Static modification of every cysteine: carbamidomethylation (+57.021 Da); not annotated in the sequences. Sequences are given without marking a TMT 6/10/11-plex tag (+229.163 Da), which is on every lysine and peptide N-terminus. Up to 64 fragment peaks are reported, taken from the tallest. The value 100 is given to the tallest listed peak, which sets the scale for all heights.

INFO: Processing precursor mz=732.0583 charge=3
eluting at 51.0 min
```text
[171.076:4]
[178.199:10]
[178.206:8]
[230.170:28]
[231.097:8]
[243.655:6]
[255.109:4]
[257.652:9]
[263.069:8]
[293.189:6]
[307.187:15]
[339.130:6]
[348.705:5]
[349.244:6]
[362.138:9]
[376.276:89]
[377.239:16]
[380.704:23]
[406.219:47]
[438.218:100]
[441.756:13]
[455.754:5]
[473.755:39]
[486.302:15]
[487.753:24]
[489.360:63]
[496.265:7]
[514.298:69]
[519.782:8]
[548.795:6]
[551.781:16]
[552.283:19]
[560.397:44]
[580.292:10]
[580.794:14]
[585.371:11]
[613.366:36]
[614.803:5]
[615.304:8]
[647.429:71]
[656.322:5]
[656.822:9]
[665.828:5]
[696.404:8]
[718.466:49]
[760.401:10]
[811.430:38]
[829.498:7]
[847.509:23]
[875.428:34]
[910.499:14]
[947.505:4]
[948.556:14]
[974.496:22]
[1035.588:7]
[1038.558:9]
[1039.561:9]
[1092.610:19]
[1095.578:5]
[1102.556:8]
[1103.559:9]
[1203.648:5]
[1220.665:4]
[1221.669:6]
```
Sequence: FHVM[Oxidation]DVQGSTEASAIK (0.99)
PTMs: oxidation on M4 | Precursor mass error: +1.1 ppm | Protein's organism: Mus musculus | Precursor neutral mass: 2193.153 Da
Fragment ions: 438.218 = b5(2+), 376.276 = y1, 647.429 = y4, 514.298 = b2, 489.360 = y2, 718.466 = y5, 560.397 = y3, 811.430 = b5-CH4SO, 613.366 = b3, 875.428 = b5, 230.170 = tag ion, 487.753 = b6(2+), 847.509 = y6, 380.704 = b4(2+), 974.496 = b6, 552.283 = b7(2+) iso1, 1092.610 = y9, 377.239 = b1, 551.781 = b7(2+), 486.302 = a2, 307.187 = b3(2+), 948.556 = y7, 580.794 = b8(2+) iso1, 910.499 = b6-CH4SO, 585.371 = a3, 580.292 = b8(2+), 760.401 = b4, 1039.561 = b7-CH4SO iso1, 1103.559 = b7 iso1, 362.138 = VM[Oxidation]D internal, 257.652 = b2(2+), 1038.558 = b7-CH4SO, 1102.556 = b7, 263.069 = M[Oxidation]D internal, 696.404 = b4-CH4SO, 231.097 = TE internal, 829.498 = y6-H2O, 1035.588 = y8, 1221.669 = y10 iso1, 349.244 = a1, 1203.648 = y10-NH3, 614.803 = b9-H2O(2+), 1095.578 = b8-CH4SO, 1220.665 = y10

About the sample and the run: Derived from Mus musculus. Sample conditions: run type: fraction series; material: liver; genotype: Hlcs floxed; time: 24 h fasted; tmt mix: eGFP-injected control and iCre-injected Hlcs liver knockout; fraction: 4. The digestion used trypsin. Setup: Orbitrap Fusion Lumos, HCD.